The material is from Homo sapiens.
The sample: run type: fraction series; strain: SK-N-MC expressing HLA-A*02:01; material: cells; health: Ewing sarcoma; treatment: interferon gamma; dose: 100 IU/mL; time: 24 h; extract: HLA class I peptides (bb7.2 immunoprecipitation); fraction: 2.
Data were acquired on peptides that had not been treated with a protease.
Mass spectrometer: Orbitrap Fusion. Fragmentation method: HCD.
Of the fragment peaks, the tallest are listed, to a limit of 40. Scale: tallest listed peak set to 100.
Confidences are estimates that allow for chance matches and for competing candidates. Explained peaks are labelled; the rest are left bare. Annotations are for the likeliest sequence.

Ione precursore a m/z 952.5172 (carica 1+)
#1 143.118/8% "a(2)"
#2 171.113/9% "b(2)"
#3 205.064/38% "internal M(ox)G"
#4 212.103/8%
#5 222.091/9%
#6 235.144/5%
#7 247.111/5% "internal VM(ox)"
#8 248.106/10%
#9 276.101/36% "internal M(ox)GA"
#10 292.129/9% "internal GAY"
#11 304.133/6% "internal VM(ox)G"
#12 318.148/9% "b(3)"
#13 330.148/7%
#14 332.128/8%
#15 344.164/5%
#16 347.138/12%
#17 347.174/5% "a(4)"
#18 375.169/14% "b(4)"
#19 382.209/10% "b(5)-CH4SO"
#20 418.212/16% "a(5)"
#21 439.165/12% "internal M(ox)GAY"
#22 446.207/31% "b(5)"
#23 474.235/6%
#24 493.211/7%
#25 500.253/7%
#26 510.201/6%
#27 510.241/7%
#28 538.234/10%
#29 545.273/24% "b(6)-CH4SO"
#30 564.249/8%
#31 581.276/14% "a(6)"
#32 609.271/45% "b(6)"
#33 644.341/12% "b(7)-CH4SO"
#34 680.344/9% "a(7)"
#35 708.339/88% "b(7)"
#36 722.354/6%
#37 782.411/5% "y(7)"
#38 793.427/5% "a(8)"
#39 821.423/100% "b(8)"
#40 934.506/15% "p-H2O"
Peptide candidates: {"AVM(ox)GAYVLL": 0.99}
Monoisotopic mass: 951.5099 Da
Backbone bonds with an ion: 7 of 8
Organism: Homo sapiens
Measured neutral mass: 951.510 Da
Order taken from the database: A1-V2